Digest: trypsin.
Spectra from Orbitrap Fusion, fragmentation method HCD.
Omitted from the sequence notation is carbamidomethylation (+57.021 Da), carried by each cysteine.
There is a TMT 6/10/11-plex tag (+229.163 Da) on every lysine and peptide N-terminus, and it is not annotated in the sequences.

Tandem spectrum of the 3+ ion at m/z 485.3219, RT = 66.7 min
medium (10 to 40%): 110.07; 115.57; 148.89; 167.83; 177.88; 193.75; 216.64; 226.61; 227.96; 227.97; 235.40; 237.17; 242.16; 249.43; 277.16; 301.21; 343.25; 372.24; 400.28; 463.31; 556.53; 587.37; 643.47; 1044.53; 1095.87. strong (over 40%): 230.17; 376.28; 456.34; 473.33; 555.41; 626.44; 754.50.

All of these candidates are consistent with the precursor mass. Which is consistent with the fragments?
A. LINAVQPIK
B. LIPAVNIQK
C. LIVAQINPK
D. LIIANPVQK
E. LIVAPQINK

Best fit: C

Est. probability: 0.99
Fragment assignments: y1 376.28 | y2 473.33 | y2++ 237.17 | y3 587.37 | b1 343.25 | b2 456.34 | b3 555.41 | b4 626.44 | b5 754.50 | intact tag 230.17